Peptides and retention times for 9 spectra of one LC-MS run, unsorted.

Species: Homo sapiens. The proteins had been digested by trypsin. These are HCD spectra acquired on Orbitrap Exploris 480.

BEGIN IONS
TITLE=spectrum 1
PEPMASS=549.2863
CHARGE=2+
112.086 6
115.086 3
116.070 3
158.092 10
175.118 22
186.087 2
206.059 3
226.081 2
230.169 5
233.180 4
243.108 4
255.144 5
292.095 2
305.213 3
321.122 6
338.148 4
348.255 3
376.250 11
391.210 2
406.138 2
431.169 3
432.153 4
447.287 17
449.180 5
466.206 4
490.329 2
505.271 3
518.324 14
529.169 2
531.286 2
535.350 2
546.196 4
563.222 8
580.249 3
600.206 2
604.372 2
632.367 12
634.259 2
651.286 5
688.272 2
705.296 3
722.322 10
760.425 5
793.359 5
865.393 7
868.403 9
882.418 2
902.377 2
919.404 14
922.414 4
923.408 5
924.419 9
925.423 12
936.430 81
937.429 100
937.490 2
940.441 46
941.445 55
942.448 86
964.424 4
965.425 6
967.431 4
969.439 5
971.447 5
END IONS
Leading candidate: (tmtpro)-AAANQM(diox)R
Confidence: good
Marked peaks: 112.09 -> Imm-R-NH3, 158.09 -> y1-NH3, 175.12 -> y1, 305.21 -> cleaved tag, 321.12 -> y2-NH3, 338.15 -> y2, 348.26 -> a1, 376.25 -> b1, 406.14 -> internal NQM(diox), 447.29 -> b2, 449.18 -> y3-NH3, 466.21 -> y3, 490.33 -> a3, 518.32 -> b3, 563.22 -> y4-NH3, 580.25 -> y4, 604.37 -> a4, 632.37 -> b4, 634.26 -> y5-NH3, 651.29 -> y5, 705.30 -> y6-NH3, 722.32 -> y6, 760.43 -> b5
Recorded at 19.3 min

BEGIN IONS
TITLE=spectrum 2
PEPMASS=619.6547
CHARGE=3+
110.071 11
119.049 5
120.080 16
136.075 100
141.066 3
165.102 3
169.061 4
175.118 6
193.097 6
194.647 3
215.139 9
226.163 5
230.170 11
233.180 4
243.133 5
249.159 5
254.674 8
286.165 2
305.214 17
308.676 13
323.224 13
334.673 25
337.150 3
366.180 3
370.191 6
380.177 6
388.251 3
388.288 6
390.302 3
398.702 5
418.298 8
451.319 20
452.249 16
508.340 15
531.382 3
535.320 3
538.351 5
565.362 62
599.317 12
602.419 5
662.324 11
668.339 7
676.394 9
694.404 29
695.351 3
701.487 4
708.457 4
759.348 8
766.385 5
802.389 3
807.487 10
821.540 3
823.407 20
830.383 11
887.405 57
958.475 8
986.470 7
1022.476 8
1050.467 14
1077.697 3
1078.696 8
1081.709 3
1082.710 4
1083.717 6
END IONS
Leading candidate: (tmtpro)-M(ox)FC(cam)AGYLEGGK(tmtpro)
Confidence: firm
Marked peaks: 120.08 -> Imm-F, 136.08 -> Imm-Y, 215.14 -> internal LE-CO, 226.16 -> y1++, 243.13 -> internal LE, 254.67 -> y2++, 305.21 -> cleaved tag, 451.32 -> y1, 452.25 -> b1, 508.34 -> y2, 535.32 -> b2-CH4SO, 565.36 -> y3, 599.32 -> b2, 676.39 -> y4-H2O, 694.40 -> y4, 695.35 -> b3-CH4SO, 759.35 -> b3, 766.39 -> b4-CH4SO, 802.39 -> a4, 807.49 -> y5, 823.41 -> b5-CH4SO, 830.38 -> b4, 887.41 -> b5, 986.47 -> b6-CH4SO, 1022.48 -> a6, 1050.47 -> b6
Recorded at 72.5 min

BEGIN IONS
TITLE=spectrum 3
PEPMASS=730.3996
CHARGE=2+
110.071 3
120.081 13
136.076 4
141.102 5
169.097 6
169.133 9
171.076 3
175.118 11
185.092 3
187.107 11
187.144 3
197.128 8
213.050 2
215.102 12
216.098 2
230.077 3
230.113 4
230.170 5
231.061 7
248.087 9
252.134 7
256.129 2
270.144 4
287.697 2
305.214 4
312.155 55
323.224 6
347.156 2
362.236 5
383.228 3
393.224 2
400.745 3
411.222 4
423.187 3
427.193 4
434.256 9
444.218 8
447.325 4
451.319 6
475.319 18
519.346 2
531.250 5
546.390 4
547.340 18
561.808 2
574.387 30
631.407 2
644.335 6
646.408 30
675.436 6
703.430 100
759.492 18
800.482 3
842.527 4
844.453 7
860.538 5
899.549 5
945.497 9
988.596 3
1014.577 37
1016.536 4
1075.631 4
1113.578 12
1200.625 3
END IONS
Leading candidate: (tmtpro)-GLVEPVDVVDN
Confidence: firm
Marked peaks: 230.08 -> y2-H2O, 231.06 -> y2-NH3, 248.09 -> y2, 305.21 -> cleaved tag, 312.16 -> internal PVD, 347.16 -> y3, 362.24 -> b1, 411.22 -> internal PVDV, 447.33 -> a2, 475.32 -> b2, 546.39 -> a3, 574.39 -> b3, 675.44 -> a4, 703.43 -> b4, 800.48 -> b5, 899.55 -> b6, 1014.58 -> b7
Recorded at 89.8 min

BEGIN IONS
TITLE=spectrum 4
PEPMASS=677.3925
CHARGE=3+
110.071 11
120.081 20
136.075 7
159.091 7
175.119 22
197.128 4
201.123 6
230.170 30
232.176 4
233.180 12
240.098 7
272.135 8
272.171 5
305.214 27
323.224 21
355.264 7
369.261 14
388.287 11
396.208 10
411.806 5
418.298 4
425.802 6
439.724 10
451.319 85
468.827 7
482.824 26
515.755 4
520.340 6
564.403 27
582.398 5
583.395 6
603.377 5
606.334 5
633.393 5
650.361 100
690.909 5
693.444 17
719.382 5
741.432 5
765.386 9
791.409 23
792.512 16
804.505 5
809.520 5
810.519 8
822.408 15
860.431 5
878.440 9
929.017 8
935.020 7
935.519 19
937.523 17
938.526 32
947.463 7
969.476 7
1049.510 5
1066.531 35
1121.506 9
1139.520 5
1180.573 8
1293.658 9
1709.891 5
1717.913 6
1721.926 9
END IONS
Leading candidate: (tmtpro)-K(tmtpro)LNPFGN(deam)TFLNR
Confidence: firm
Marked peaks: 120.08 -> Imm-F, 175.12 -> y1, 272.14 -> y2-NH3, 305.21 -> cleaved tag, 369.26 -> b1++, 425.80 -> b2++, 482.82 -> b3++, 633.39 -> b6++, 650.36 -> y5, 690.91 -> b7++, 741.43 -> b8++, 765.39 -> y6, 822.41 -> y7, 969.48 -> y8, 1049.51 -> y9-NH3, 1066.53 -> y9, 1180.57 -> y10, 1293.66 -> y11
Recorded at 83.8 min

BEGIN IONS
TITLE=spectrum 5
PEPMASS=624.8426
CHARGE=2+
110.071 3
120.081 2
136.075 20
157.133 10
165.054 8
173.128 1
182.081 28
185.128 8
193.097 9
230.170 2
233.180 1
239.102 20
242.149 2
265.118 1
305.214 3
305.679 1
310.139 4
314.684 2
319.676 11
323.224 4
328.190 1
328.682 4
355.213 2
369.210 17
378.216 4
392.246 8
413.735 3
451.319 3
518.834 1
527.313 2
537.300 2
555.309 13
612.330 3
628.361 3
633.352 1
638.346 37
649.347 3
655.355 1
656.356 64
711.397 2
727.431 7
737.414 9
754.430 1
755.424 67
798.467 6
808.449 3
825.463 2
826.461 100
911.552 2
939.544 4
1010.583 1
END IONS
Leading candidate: (tmtpro)-SYTVAIAGY
Confidence: firm
Marked peaks: 136.08 -> Imm-Y, 157.13 -> internal AI-CO, 182.08 -> y1, 185.13 -> internal AI, 239.10 -> y2, 242.15 -> internal IAG, 265.12 -> internal YT, 305.21 -> cleaved tag, 310.14 -> y3, 392.25 -> b1, 527.31 -> a2, 537.30 -> b2-H2O, 555.31 -> b2, 628.36 -> a3, 638.35 -> b3-H2O, 656.36 -> b3, 727.43 -> a4, 737.41 -> b4-H2O, 755.42 -> b4, 798.47 -> a5, 808.45 -> b5-H2O, 826.46 -> b5, 911.55 -> a6, 939.54 -> b6, 1010.58 -> b7
Recorded at 87.2 min

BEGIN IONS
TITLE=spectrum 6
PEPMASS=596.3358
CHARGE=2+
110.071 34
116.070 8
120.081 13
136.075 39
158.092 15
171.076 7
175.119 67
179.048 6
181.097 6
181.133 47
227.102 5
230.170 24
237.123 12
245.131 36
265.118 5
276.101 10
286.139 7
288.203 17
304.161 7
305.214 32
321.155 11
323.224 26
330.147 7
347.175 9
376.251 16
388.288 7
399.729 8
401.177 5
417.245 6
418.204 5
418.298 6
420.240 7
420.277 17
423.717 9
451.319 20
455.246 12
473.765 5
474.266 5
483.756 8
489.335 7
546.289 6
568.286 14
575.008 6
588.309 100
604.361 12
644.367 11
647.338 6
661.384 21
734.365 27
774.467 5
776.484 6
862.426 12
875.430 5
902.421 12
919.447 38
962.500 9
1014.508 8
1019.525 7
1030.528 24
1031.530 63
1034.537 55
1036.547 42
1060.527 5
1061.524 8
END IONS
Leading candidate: (tmtpro)-AIDGINQ(deam)R
Confidence: firm
Marked peaks: 158.09 -> y1-NH3, 175.12 -> y1, 286.14 -> internal IDG, 304.16 -> y2, 305.21 -> cleaved tag, 376.25 -> b1, 401.18 -> y3-NH3, 418.20 -> y3, 489.34 -> b2, 588.31 -> y5, 604.36 -> b3, 661.38 -> b4, 774.47 -> b5
Recorded at 43.3 min

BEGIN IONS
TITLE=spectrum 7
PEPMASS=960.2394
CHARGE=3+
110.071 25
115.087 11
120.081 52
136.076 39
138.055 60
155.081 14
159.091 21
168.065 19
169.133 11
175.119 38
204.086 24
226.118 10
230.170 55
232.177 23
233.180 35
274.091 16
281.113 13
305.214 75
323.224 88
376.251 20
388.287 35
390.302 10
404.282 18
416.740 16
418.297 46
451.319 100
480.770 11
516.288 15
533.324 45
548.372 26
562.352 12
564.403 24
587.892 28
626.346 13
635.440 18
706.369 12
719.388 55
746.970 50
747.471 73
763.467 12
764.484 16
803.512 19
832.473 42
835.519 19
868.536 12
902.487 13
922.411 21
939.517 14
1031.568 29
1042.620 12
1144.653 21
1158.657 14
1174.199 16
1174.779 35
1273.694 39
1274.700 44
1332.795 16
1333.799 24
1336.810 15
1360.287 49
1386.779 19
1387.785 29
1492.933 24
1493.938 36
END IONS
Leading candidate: (tmtpro)-LN(deam)GEIQALELPQK(tmtpro)AEALK(tmtpro)
Confidence: firm
Marked peaks: 305.21 -> cleaved tag, 390.30 -> a1, 418.30 -> b1, 451.32 -> y1, 533.32 -> b2, 562.35 -> a3, 564.40 -> y2, 635.44 -> y3, 719.39 -> b4, 746.97 -> y8++, 747.47 -> y8++ 13C, 764.48 -> y4, 803.51 -> y9++, 832.47 -> b5, 835.52 -> y5, 1031.57 -> b7, 1144.65 -> b8, 1273.69 -> b9, 1274.70 -> b9 13C, 1386.78 -> b10, 1387.79 -> b10 13C, 1492.93 -> y8, 1493.94 -> y8 13C
Recorded at 94.8 min

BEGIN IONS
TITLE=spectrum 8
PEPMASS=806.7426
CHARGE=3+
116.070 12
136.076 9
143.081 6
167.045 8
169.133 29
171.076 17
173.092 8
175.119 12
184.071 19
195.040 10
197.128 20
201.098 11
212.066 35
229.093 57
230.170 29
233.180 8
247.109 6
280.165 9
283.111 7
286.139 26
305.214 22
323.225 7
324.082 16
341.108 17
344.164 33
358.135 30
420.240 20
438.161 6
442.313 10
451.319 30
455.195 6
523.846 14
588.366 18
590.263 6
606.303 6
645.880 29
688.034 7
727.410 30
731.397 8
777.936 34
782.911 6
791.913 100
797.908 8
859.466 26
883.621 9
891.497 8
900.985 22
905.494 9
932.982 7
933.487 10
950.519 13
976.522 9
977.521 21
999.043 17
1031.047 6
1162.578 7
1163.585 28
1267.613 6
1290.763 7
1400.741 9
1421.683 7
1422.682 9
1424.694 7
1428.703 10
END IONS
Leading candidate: NNEPVM(ox)YTYDEYK(tmtpro)K(tmtpro)
Confidence: firm
Marked peaks: 136.08 -> Imm-Y, 201.10 -> a2, 212.07 -> b2-NH3, 229.09 -> b2, 305.21 -> cleaved tag, 341.11 -> b3-NH3, 344.16 -> internal PVM(ox), 358.14 -> b3, 438.16 -> b4-NH3, 442.31 -> y2++, 451.32 -> y1, 523.85 -> y3++, 588.37 -> y4++, 645.88 -> y5++, 727.41 -> y6++, 777.94 -> y7++, 859.47 -> y8++, 883.62 -> y2, 900.99 -> y9-CH4SO++, 932.98 -> y9++, 933.49 -> y9++ 13C, 999.04 -> y11-CH4SO++, 1031.05 -> y11++, 1290.76 -> y5
Recorded at 54.4 min

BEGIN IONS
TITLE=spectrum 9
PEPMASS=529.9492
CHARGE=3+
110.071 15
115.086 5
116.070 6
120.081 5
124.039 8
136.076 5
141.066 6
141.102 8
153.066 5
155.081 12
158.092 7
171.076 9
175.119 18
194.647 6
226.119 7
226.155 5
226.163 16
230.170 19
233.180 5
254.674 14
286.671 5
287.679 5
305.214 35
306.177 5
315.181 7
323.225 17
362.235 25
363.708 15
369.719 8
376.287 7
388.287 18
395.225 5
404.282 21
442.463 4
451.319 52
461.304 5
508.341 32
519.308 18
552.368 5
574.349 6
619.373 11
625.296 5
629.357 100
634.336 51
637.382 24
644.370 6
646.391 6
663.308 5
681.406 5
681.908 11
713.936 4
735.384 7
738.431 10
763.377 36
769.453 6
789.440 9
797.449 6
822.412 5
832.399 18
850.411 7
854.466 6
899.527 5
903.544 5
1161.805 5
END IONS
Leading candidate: (tmtpro)-VN(deam)DESTEGK(tmtpro)
Confidence: firm
Marked peaks: 226.16 -> y1++, 254.67 -> y2++, 305.21 -> cleaved tag, 369.72 -> y4++, 376.29 -> a1, 404.28 -> b1, 451.32 -> y1, 508.34 -> y2, 519.31 -> b2, 619.37 -> y3-H2O, 634.34 -> b3, 637.38 -> y3, 735.38 -> a4, 738.43 -> y4, 763.38 -> b4, 822.41 -> a5, 832.40 -> b5-H2O, 850.41 -> b5
Recorded at 38.8 min